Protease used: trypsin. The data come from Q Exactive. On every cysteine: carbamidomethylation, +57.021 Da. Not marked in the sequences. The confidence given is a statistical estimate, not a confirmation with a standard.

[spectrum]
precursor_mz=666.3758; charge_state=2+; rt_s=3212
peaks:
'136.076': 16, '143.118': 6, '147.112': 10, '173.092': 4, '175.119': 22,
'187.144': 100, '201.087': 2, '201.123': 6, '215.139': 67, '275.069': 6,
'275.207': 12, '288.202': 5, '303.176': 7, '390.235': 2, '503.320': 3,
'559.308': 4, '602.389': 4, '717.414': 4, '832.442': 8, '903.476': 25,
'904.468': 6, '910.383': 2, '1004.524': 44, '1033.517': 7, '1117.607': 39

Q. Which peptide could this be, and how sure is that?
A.
1. TLLTADDVLN[Deamidated]KK (0.99)

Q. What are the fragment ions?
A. 187.14 a2; 215.14 b2; 1004.52 y9; 1117.61 y10; 903.48 y8; 275.21 y2; 147.11 y1; 832.44 y7; 717.41 y6; 602.39 y5; 559.31 y10++; 173.09 internal TA; 503.32 y4; 390.24 y3

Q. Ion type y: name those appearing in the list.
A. y1, y2, y3, y4, y5, y6, y7, y8, y9 and y10.

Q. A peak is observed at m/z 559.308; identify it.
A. m/z 559.308 represents y10++, namely the last 10 residues (LTADDVLNKK), charge 2+.

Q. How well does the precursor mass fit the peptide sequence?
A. From the calculated m/z, 666.3745, an error of +2.0 ppm follows.

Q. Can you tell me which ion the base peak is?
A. The identity of the m/z 187.144 peak is a2: the first 2 residues (TL), charge 1+, minus CO.